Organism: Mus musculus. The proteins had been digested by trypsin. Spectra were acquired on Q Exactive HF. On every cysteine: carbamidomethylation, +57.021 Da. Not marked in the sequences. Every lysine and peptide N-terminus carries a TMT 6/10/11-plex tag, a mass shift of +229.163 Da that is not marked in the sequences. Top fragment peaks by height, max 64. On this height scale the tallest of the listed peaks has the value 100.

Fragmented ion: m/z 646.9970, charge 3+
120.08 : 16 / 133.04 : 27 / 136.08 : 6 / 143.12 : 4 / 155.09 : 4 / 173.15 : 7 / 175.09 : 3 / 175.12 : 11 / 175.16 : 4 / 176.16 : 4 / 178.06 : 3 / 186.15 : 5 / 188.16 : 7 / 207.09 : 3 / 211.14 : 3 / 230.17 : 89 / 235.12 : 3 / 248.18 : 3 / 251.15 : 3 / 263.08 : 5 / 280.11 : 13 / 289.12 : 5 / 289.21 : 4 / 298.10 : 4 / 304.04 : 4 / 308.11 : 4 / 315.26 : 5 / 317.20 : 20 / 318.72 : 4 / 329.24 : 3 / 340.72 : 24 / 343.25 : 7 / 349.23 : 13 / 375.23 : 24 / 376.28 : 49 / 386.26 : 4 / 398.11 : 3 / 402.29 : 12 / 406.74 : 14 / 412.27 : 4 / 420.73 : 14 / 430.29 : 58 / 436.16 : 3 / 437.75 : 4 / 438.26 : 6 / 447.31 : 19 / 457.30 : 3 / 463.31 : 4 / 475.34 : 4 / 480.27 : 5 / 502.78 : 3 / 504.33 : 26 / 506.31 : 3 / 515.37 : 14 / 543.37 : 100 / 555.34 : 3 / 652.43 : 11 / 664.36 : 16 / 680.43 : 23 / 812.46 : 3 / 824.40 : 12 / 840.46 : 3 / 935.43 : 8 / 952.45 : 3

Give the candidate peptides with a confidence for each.
SLLHCFQCCGAK (confidence 99%)

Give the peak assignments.
y1 = 376.28, y2 = 447.31, y3 = 504.33, y4 = 664.36, y5 = 824.40, y6 = 952.45, b1 = 317.20, b2 = 430.29, b3 = 543.37, b4 = 680.43, b4(2+) = 340.72, b5 = 840.46, b5(2+) = 420.73, y6-NH3 = 935.43, b2-H2O = 412.27, a1 = 289.21, a2 = 402.29, a3 = 515.37, a4 = 652.43, a5 = 812.46, int LH = 251.15, int CF-CO = 280.11, int HC = 298.10, int CF = 308.11, int CFQ = 436.16, F immonium = 120.08, C(cam) immonium = 133.04, whole tag = 230.17

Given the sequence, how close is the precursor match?
Referenced to the computed m/z of 646.9966, the error is +0.6 ppm.